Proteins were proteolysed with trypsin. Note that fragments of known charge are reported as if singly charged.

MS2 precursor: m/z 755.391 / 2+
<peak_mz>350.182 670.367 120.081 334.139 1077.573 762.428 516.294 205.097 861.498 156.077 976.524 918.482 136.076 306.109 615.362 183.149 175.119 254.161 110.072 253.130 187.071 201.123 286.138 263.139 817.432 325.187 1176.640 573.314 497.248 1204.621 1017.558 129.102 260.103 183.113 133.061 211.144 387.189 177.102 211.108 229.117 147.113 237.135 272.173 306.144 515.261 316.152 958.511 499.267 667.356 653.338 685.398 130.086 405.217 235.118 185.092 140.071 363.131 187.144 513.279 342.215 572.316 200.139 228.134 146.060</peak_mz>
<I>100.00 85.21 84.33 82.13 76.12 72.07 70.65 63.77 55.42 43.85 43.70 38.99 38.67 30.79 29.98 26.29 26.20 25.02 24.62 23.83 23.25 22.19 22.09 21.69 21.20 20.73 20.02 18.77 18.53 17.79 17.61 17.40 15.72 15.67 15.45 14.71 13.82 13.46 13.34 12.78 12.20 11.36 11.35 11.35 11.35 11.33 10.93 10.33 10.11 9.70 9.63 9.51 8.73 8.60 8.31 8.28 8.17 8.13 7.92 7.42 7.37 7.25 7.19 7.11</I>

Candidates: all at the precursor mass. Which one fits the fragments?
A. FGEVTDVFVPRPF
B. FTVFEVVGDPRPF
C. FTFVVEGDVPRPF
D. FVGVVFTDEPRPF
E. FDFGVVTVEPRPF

FGEVTDVFVPRPF, labeled A.

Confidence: very strong
Fragment assignments:
mz,ion
120.081,F immonium
177.102,a2
183.113,internal VT-H2O
187.071,internal GE
201.123,internal VT
205.097,b2
211.108,internal EV-H2O
229.117,internal EV
254.161,internal PR
263.139,y2
286.138,internal GEV
306.144,a3
316.152,internal VTD
334.139,b3
387.189,internal GEVT
499.267,y4-NH3
516.294,y4
615.362,y5
762.428,y6
861.498,y7
958.511,y8-H2O
976.524,y8
1077.573,y9
1176.640,y10